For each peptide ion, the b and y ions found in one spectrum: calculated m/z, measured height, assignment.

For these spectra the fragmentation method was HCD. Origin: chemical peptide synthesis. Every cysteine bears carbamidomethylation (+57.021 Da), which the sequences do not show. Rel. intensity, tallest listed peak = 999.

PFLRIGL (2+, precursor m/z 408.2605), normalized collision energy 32
718.461 999 = y6
571.393 549 = y5
458.309 120 = y4
245.128 50 = b2
257.660 40 = b4(2+)
132.102 20 = y1
302.207 20 = y3
514.314 20 = b4
684.419 20 = b6
189.123 10 = y2

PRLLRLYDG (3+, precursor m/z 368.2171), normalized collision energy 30
318.719 999 = b5(2+)
514.306 559 = b8(2+)
456.793 400 = b7(2+)
375.261 300 = b6(2+)
254.161 100 = b2
191.066 80 = y2
367.245 50 = b3
480.329 40 = b4
503.296 20 = y8(2+)
749.514 10 = b6

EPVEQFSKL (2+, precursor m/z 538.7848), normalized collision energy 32
751.398 999 = y6
494.297 858 = y4
260.197 749 = y2
347.229 749 = y3
850.467 576 = y7
622.356 521 = y5
474.263 304 = y8(2+)
132.102 250 = y1
227.103 54 = b2
326.171 54 = b3
425.737 33 = y7(2+)
583.272 33 = b5
945.468 33 = b8
947.520 33 = y8
730.341 22 = b6
817.373 22 = b7
311.682 11 = y5(2+)